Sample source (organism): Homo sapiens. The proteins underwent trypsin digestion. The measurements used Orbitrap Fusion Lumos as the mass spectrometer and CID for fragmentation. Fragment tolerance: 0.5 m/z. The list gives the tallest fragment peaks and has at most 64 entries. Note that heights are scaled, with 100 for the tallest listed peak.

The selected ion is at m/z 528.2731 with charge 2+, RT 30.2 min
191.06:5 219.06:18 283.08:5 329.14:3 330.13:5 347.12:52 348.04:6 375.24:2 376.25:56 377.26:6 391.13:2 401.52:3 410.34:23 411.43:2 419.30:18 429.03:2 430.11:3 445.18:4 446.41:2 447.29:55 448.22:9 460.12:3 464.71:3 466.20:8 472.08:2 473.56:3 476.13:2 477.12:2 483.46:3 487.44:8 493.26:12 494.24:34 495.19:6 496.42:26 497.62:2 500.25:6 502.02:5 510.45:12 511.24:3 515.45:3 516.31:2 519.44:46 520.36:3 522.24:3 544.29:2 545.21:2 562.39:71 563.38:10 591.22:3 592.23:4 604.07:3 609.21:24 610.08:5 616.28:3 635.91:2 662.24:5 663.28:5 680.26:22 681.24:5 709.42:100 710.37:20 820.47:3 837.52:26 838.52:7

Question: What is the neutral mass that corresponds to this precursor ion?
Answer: 1054.532 Da, where the mass equals 2 times (m/z − 1.00728).

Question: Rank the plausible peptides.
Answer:
1) M(ox)AQFDAK(tmt): 0.99

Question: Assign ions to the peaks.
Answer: 376.25 -> y1, 447.29 -> y2, 562.39 -> y3, 709.42 -> y4, 837.52 -> y5, 419.30 -> y5++, 219.06 -> b2, 347.12 -> b3, 494.24 -> b4, 609.21 -> b5, 680.26 -> b6, 544.29 -> y3-H2O, 820.47 -> y5-NH3, 410.34 -> y5-H2O++, 329.14 -> b3-H2O, 330.13 -> b3-NH3, 476.13 -> b4-H2O, 477.12 -> b4-NH3, 591.22 -> b5-H2O, 592.23 -> b5-NH3, 662.24 -> b6-H2O, 191.06 -> a2, 466.20 -> a4, 519.44 -> precursor-H2O++, 377.26 -> y1 iso1, 448.22 -> y2 iso1, 495.19 -> b4 iso1, 563.38 -> y3 iso1, 610.08 -> b5 iso1, 681.24 -> b6 iso1, 710.37 -> y4 iso1, 838.52 -> y5 iso1